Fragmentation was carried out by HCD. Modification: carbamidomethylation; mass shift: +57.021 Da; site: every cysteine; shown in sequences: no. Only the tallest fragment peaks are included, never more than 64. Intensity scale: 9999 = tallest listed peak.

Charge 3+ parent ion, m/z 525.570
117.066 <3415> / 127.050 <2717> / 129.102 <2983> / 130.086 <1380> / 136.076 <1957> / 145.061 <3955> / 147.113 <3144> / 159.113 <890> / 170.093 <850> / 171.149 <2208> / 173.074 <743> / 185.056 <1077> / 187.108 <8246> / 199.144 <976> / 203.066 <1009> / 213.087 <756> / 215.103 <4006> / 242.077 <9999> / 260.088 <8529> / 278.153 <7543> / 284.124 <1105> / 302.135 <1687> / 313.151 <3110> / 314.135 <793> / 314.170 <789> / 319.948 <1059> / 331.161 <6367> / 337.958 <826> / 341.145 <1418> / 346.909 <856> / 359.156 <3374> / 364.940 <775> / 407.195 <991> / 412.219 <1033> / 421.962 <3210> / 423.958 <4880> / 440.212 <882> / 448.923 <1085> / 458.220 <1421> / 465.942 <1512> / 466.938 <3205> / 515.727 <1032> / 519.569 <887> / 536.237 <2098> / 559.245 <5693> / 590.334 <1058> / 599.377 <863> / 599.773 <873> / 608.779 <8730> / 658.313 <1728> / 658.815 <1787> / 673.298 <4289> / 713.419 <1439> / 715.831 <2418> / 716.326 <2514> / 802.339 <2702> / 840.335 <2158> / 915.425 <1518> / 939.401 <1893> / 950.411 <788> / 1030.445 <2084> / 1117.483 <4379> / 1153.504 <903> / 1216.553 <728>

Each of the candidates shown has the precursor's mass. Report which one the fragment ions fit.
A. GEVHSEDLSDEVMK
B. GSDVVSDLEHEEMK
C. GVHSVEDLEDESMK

B, sequence GSDVVSDLEHEEMK. b and y ions matched: 2 for A, 19 for B and 2 for C.

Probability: 0.99
Fragment annotation: {"117.066": "a2", "127.050": "b2-H2O", "129.102": "y1-H2O", "130.086": "y1-NH3", "145.061": "b2", "147.113": "y1", "159.113": "internal VS-CO", "171.149": "internal VV-CO", "185.056": "internal SD-H2O", "187.108": "internal VS", "199.144": "internal VV", "203.066": "internal SD", "215.103": "internal DV", "242.077": "b3-H2O", "260.088": "b3", "278.153": "y2", "284.124": "internal SDV-H2O", "302.135": "internal SDV", "314.170": "internal DVV", "331.161": "a4", "341.145": "b4-H2O", "359.156": "b4", "407.195": "y3", "440.212": "b5-H2O", "458.220": "b5", "515.727": "y8^2", "519.569": "precursor-H2O^3", "536.237": "y4", "559.245": "y9^2", "599.773": "y10-H2O^2", "608.779": "y10^2", "658.313": "y11^2", "658.815": "y11^2 isotope", "673.298": "y5", "715.831": "y12^2", "716.326": "y12^2 isotope", "802.339": "y6", "915.425": "y7", "1030.445": "y8", "1117.483": "y9", "1216.553": "y10"}